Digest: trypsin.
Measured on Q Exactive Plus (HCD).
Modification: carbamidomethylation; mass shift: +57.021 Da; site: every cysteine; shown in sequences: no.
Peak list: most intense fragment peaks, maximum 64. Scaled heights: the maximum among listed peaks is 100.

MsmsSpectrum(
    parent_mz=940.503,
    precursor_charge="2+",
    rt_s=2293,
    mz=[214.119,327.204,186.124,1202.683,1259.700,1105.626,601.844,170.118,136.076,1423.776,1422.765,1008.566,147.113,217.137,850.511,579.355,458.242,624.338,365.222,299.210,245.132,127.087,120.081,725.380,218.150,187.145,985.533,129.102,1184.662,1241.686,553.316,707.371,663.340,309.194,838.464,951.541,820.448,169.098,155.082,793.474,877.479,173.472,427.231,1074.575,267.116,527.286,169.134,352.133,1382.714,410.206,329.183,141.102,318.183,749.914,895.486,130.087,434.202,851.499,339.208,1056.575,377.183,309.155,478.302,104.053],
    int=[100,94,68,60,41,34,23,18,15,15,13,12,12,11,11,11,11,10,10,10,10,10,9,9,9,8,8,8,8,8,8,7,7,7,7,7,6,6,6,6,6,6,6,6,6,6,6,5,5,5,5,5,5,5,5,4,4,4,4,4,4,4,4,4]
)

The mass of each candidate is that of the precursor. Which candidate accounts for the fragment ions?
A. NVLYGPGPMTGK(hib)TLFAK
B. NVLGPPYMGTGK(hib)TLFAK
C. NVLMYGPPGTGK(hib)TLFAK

C: NVLMYGPPGTGK(hib)TLFAK. Matched b and y ions per candidate: 10 for A, 11 for B and 18 for C.

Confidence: strong
Peak labels:
immonium M	104.053
immonium F	120.081
int. GP-28	127.087
y1-18	129.102
y1-17	130.087
immonium Y	136.076
y1	147.113
int. GP	155.082
a2	186.124
b2	214.119
int. LM-28	217.137
y2	218.150
int. LM	245.132
a3	299.210
int. GPPG	309.155
b3-18	309.194
b3	327.204
int. MYG	352.133
y3	365.222
int. PPGTG	410.206
b4	458.242
y4	478.302
int. PGTGK(hib)	527.286
y10^2	553.316
y5	579.355
y11^2	601.844
int. PPGTGK(hib)	624.338
y6	793.474
y7	850.511
y8	951.541
y9	1008.566
y10	1105.626
y11-18	1184.662
y11	1202.683
y12-18	1241.686
y12	1259.700
y13	1422.765
y13+i	1423.776